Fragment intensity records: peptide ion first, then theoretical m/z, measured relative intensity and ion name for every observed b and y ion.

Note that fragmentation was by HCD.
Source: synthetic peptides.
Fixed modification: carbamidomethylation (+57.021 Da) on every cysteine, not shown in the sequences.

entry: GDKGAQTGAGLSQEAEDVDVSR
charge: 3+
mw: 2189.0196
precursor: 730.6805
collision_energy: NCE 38
productMz: [173.056, 175.119, 262.151, 301.151, 358.172, 361.219, 393.691, 422.201, 429.209, 476.246, 478.743, 557.268, 575.315, 586.289, 650.810, 658.315, 674.323, 686.329, 690.342, 715.337, 786.374, 808.363, 819.384, 843.396, 890.421, 956.480, 1019.464, 1043.512, 1147.523, 1171.570, 1234.555, 1404.660]
height: [2, 34, 22, 4, 14, 100, 1, 3, 16, 45, 2, 14, 87, 2, 2, 9, 2, 2, 74, 10, 9, 4, 64, 30, 99, 11, 50, 5, 13, 2, 23, 2]
ion: ["b2", "y1", "y2", "b3", "b4", "y3", "b9²⁺", "b10²⁺", "b5", "y4", "b11²⁺", "b6", "y5", "b13²⁺", "b14²⁺", "b7", "y12²⁺", "b15²⁺", "y6", "b8", "b9", "b17²⁺", "y7", "b10", "y8", "b11", "y9", "b12", "y10", "b13", "y11", "y13"]

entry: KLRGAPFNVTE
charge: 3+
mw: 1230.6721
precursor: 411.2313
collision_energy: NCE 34
productMz: [148.060, 249.108, 263.677, 312.203, 385.737, 398.287, 442.759, 492.293, 526.346, 770.467, 884.510]
height: [100, 46, 5, 17, 35, 1, 84, 14, 12, 15, 27]
ion: ["y1", "y2", "b5²⁺", "b6²⁺", "b7²⁺", "b3", "b8²⁺", "b9²⁺", "b5", "b7", "b8"]

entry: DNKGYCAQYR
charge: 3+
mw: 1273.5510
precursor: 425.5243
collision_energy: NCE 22
productMz: [175.119, 230.077, 233.624, 269.143, 289.632, 338.182, 349.158, 369.647, 405.166, 415.194, 466.241, 523.248, 537.278, 578.257, 580.269, 697.309, 738.288, 809.325, 917.393]
height: [5, 3, 2, 4, 1, 28, 11, 9, 2, 4, 41, 15, 100, 17, 6, 9, 5, 2, 1]
ion: ["y1", "b2", "y3²⁺", "y4²⁺", "b5²⁺", "y2", "y5²⁺", "b6²⁺", "b7²⁺", "b4", "y3", "y8²⁺", "y4", "b5", "y9²⁺", "y5", "b6", "b7", "y7"]

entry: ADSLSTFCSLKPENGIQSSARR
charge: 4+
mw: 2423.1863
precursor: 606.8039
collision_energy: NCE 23
productMz: [187.071, 274.103, 387.187, 474.219, 568.293, 607.815, 617.316, 650.999, 680.009, 717.704, 746.715, 785.057]
height: [11, 9, 3, 1, 2, 4, 8, 17, 100, 16, 49, 6]
ion: ["b2", "b3", "b4", "b5", "y15³⁺", "y11²⁺", "y16³⁺", "y17³⁺", "y18³⁺", "y19³⁺", "y20³⁺", "y21³⁺"]